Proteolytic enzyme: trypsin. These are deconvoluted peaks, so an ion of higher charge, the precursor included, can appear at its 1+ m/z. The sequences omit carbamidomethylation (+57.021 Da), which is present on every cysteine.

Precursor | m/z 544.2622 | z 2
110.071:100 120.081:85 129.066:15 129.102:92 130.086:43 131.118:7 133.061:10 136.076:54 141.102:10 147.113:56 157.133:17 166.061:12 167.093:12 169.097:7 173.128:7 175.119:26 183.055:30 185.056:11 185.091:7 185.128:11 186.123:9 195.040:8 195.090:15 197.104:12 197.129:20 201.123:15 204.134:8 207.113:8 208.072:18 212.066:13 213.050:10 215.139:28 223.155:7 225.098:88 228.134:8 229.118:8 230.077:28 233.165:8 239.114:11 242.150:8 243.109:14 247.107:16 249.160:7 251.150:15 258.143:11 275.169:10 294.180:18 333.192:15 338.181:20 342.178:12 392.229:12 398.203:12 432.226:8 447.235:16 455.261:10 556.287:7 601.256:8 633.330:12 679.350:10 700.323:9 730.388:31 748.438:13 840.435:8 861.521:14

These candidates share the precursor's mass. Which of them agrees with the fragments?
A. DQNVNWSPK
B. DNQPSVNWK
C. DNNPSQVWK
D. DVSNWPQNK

The peptide is DNQPSVNWK (B). Counting the matched b and y ions gives 2 for A, 6 for B, 3 for C and 1 for D.

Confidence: confident, 99%
Labelled peaks: y1 +K at 147.113, y2 +W at 333.192, y3 +N at 447.235, y5 +SV at 633.330, y6 +P at 730.388, b2 +DN at 230.077, y1-H2O at 129.102, y1-NH3 at 130.086, y7-H2O at 840.435, b2-H2O at 212.066, b2-NH3 at 213.050